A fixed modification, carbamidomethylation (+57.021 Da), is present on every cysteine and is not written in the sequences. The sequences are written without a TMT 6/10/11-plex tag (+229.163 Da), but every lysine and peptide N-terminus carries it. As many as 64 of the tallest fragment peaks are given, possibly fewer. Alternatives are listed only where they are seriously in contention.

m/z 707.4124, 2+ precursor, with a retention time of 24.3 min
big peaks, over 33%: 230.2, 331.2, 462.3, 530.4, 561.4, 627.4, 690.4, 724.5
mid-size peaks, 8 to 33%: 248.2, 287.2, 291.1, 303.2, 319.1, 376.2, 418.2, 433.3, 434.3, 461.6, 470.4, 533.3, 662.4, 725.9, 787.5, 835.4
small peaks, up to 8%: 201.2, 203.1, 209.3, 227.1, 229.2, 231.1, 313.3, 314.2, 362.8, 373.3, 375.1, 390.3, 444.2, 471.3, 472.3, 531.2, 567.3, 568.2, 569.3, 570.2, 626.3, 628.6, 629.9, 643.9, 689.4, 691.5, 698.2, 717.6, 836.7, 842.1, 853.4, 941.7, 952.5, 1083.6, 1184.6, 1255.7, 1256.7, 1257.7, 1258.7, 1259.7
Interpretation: TMVEPPPGK, probability 0.99
Calculated mass: 1412.8103 Da | Mass error: -0.0 ppm | Explained intensity: 69% | Bond coverage: 8 of 8 | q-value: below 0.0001 | Organism: Mus musculus | Measured neutral mass: 1412.810 Da
Ion assignments: 303.2: a1, 314.2: y4++, 331.2: b1, 362.8: y5++, 376.2: y1, 418.2: y6-H2O++, 433.3: y2, 434.3: a2, 444.2: b2-H2O, 462.3: b2, 530.4: y3, 531.2: y3 isotope, 533.3: a3, 561.4: b3, 627.4: y4, 662.4: a4, 690.4: b4, 691.5: b4 isotope, 724.5: y5, 787.5: b5, 835.4: y6-H2O, 952.5: y7, 1083.6: y8

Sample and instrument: The biological material was derived from Mus musculus. Mice were treated with chemotherapy (doxorubicin, cyclophosphamide and paclitaxel) to relate intestinal inflammation, gut microbiome changes and cognitive changes. Proteins were quantified in one TMT multiplex combining treated and control samples, split into basic-pH super-fractions. Proteolysis: trypsin. Measured on Orbitrap Eclipse. Expect fragment mass errors of up to 0.5 m/z.